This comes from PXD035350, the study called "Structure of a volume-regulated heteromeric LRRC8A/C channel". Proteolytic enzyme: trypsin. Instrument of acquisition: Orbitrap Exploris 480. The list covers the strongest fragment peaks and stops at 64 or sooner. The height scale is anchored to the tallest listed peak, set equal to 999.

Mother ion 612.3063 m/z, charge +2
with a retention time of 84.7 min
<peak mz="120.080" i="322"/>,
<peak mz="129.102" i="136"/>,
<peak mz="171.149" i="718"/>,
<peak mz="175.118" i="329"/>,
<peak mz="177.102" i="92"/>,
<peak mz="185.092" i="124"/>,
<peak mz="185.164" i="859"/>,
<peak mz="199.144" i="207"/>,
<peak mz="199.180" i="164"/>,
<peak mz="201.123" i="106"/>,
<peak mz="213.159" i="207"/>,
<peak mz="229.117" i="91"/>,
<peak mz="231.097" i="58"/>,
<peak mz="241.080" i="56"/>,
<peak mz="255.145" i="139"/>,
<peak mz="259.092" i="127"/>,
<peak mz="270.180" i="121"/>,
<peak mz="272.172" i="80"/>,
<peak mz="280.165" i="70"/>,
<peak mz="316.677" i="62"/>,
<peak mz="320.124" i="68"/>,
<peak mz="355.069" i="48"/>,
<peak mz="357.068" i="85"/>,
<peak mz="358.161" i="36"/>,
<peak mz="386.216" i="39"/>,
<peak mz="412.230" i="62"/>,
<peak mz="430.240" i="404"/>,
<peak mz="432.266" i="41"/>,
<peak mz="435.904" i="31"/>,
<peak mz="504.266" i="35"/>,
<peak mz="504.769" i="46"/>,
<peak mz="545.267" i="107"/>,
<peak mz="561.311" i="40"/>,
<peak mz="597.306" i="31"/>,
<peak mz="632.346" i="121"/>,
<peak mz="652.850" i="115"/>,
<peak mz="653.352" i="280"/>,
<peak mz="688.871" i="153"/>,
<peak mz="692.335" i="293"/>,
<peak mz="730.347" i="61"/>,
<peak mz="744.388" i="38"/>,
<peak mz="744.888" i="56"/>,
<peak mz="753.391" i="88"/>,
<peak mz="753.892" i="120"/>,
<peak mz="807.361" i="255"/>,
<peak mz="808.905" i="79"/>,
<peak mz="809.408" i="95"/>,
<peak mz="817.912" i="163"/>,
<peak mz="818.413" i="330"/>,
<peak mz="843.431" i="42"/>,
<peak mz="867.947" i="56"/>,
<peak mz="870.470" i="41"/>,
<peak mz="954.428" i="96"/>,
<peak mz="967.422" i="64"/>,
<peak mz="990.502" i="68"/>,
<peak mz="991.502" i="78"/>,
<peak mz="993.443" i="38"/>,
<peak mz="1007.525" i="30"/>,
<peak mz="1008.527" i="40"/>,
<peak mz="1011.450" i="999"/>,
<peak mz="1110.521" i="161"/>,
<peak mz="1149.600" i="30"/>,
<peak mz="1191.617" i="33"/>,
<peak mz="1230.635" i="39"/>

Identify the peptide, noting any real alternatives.
IVGFDFDGTPR [99%]

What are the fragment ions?
imm F (120.080), y1 (175.118), a2 (185.164), b2 (213.159), y2-NH3 (255.145), b3 (270.180), y2 (272.172), int. GFD (320.124), y4-H2O (412.230), y4 (430.240), y5 (545.267), y6 (692.335), y7 (807.361), y8 (954.428), y9-H2O (993.443), y9 (1011.450), y10 (1110.521)

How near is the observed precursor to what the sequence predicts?
We calculate m/z 612.3064, so the error is -0.2 ppm.

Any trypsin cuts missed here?
No, none.